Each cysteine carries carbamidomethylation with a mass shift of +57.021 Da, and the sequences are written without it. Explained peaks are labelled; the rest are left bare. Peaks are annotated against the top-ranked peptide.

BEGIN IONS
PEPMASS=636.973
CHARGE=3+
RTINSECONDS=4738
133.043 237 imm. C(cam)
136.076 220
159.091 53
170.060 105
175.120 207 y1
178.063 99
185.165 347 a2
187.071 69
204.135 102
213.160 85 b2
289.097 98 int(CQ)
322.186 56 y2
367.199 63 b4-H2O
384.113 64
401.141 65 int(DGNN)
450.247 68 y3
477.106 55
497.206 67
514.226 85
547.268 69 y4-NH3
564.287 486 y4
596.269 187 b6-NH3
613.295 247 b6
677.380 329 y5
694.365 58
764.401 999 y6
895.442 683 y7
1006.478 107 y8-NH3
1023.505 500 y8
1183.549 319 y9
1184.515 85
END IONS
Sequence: IVDGNNLCQMSLNQFR
Assignment confidence: 99%
Mods: only the fixed ones; Bond coverage: 11 of 15; Taxon: Streptococcus mutans; Observed mass: 1907.897 Da; Order taken from the database: I1-V2, D3-N6

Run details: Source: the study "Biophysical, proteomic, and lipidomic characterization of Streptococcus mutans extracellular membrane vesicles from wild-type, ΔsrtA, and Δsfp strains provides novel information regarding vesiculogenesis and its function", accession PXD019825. Species of origin: Streptococcus mutans serotype C. Experimental condition: material: cytoplasmic membrane; medium: Terleckyj defined medium; genotype: sfp deletion. Enzymatic digestion was performed using trypsin. For these measurements the instrument was Q Exactive HF.